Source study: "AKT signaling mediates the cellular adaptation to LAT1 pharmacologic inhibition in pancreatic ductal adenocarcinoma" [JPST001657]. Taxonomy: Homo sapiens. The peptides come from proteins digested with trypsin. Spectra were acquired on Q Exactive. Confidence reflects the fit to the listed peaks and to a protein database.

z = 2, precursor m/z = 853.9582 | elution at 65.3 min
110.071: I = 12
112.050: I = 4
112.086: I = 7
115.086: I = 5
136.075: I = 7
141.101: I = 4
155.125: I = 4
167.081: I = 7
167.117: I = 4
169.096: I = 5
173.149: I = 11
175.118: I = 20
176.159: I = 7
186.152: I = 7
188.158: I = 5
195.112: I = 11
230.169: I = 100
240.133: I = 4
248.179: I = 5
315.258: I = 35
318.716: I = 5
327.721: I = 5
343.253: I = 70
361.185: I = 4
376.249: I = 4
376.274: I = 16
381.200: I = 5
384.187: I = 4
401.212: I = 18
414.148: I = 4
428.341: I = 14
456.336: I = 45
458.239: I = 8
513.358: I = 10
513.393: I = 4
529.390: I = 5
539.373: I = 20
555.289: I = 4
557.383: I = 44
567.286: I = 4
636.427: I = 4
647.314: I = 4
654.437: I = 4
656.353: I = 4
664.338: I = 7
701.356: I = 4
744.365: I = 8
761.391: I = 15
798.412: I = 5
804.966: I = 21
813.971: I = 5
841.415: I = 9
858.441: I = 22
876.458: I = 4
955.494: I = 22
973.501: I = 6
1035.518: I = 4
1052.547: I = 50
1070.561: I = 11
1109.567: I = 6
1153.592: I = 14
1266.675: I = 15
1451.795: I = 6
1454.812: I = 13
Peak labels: 230.17 [tag ion], 343.25 [b1], 1052.55 [y10-H3PO4], 456.34 [b2], 557.38 [b3], 315.26 [a1], 858.44 [y8-H3PO4], 955.49 [y9-H3PO4], 804.97 [prec-H3PO4²⁺], 539.37 [b3-H2O], 175.12 [y1], 401.21 [y3], 1266.68 [y12-H3PO4], 761.39 [y7-H3PO4], 428.34 [a2], 1153.59 [y11-H3PO4], 195.11 [int(PP)], 664.34 [y6-H3PO4], 112.09 [R-NH3 immonium], 381.20 [y7-H3PO4²⁺], 529.39 [a3], 567.29 [y5-H3PO4], 636.43 [b4-H2O], 654.44 [b4], 384.19 [y3-NH3], 167.12 [int(PP-CO)]
Assignment: [+229.1629]-LITPPPPPPS[+79.9663]PER (confident)
Mods: a TMT 6/10/11-plex tag on the N-terminus and phosphorylation on S10; Molecular formula: C73[13C]4H125N17[15N]O23P; Monoisotopic mass: 1705.9007 Da; Source protein: Proline-rich protein 11 (PRR11, Q96HE9); Neutral mass: 1705.902 Da; Residues the ladder does not order: P5-S10, P11-E12